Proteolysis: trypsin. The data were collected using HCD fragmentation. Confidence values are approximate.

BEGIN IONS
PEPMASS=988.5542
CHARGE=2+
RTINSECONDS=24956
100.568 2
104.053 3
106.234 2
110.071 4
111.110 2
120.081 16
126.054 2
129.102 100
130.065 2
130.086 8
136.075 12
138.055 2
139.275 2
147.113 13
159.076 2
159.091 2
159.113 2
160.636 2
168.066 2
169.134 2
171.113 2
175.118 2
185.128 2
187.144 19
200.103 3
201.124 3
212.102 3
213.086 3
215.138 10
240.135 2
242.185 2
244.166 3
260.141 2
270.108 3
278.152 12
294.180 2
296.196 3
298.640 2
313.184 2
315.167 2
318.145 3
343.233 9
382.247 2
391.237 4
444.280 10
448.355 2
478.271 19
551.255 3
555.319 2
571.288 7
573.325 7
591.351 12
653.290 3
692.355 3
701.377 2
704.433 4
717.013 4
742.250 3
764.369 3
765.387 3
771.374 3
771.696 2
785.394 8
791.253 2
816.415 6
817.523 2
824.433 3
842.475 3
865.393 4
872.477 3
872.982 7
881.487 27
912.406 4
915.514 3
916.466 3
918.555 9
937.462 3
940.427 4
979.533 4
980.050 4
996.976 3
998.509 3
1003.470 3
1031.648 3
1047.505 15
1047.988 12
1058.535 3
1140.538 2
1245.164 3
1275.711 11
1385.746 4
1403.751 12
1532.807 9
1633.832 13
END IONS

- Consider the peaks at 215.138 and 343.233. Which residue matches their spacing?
  A gap of 128.095 fits lysine (K), residue mass 128.095.

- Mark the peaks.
  147.11 y1 | 278.15 y2 | 391.24 y3 | 478.27 y4 | 591.35 y5 | 704.43 y6 | 817.52 y7 | 918.56 y8 | 1031.65 y9 | 1275.71 y11 | 1532.81 y13 | 881.49 y15^2+ | 215.14 b2 | 343.23 b3 | 444.28 b4 | 573.33 b5 | 701.38 b6 | 816.42 b7 | 1058.54 b9 | 1385.75 b12 | 915.51 b16^2+ | 129.10 y1-H2O | 130.09 y1-NH3 | 260.14 y2-H2O | 872.48 y15-H2O^2+ | 872.98 y15-NH3^2+ | 555.32 b5-H2O | 571.29 b10-H2O^2+ | 187.14 a2 | 979.53 p-H2O^2+ | 980.05 p-NH3^2+ | 201.12 internal-LS | 242.19 internal-LK | 104.05 immonium M

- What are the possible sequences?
  TLKTEQDEITLLLSLMK
Certainty: secure, 99%

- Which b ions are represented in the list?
  b2, b3, b4, b5, b6, b7, b9, b12 and b16.

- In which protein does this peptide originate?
  Coiled-coil domain-containing protein 63 (CCDC63, Q8NA47), residues 65 to 81.

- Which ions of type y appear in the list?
  y1, y2, y3, y4, y5, y6, y7, y8, y9, y11, y13 and y15.

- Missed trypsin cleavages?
  Uncut after K3; total 1.